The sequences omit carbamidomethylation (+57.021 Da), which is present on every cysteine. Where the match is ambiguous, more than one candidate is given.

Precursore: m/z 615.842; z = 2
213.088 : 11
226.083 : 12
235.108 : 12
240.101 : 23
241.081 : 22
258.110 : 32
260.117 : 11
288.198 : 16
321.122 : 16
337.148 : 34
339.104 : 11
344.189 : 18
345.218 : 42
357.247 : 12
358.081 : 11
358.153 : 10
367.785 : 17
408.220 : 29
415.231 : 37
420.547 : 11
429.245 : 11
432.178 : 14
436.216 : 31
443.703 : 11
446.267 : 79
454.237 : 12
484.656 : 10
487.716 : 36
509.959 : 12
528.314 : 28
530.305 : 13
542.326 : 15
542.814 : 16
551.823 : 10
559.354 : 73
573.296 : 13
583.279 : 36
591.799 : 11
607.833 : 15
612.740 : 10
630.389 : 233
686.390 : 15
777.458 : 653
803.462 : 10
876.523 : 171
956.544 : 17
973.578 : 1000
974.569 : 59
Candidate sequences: {"EQPVFALTGLR": "very strong, 99%"}
Theoretical neutral mass: 1229.6768 Da; Explained intensity: 86%; Bond coverage: 8 of 10; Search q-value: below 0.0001; Organism: Bos taurus
Fragment matches:
| m/z | ion |
|---|---|
| 288.198 | y2 |
| 345.218 | y3 |
| 446.267 | y4 |
| 559.354 | y5 |
| 630.389 | y6 |
| 777.458 | y7 |
| 876.523 | y8 |
| 973.578 | y9 |
| 258.110 | b2 |
| 454.237 | b4 |
| 429.245 | y4-NH3 |
| 542.326 | y5-NH3 |
| 956.544 | y9-NH3 |
| 542.814 | y10-NH3^2 |
| 240.101 | b2-H2O |
| 241.081 | b2-NH3 |
| 337.148 | b3-H2O |
| 436.216 | b4-H2O |
| 583.279 | b5-H2O |
| 415.231 | internal PVFA |
| 528.314 | internal PVFAL |

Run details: Sampled organism(s): Bos taurus. The proteins were cleaved with trypsin. The mass spectrometer used for acquisition was timsTOF Pro.